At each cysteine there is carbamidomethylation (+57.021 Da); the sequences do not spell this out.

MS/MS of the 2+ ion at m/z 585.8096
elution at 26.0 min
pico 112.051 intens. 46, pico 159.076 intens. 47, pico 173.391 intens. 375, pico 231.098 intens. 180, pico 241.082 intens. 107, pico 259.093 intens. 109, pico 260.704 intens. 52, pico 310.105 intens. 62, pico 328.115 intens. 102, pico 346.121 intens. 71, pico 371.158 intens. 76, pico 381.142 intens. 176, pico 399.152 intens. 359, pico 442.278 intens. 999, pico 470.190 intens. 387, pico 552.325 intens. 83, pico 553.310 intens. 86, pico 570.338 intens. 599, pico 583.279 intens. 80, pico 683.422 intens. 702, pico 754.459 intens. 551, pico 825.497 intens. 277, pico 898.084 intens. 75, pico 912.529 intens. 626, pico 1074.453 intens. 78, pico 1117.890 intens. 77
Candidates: {"EESAALQPLGR": 0.99}
PTMs: none
Elemental formula: C49H83N15O18
Precursor mass error: +0.5 ppm
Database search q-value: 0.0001
From protein: 3-oxoacyl-[acyl-carrier-protein] reductase FabG (fabG2, A0A0D8FW55)
Location: 215-225
Organism: Ferrimicrobium acidiphilum
Observed mass: 1169.605 Da
Peak annotations:
mz,ion
159.08,internal-SA
231.10,a2
241.08,b2-H2O
259.09,b2
328.12,b3-H2O
346.12,b3
399.15,b4-H2O
442.28,y4
470.19,b5-H2O
553.31,y5-NH3
570.34,y5
583.28,b6-H2O
683.42,y6
754.46,y7
825.50,y8
912.53,y9

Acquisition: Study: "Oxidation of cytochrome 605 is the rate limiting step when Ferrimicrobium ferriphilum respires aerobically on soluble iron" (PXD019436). Sample origin: Ferrimicrobium acidiphilum DSM 19497. Recorded for this sample: run type: fraction series; strain: DSM 19497; material: cells; fraction: basic reverse phase fraction 04. Proteins were digested with trypsin. Precursors were fragmented using HCD; instrument: Orbitrap Fusion.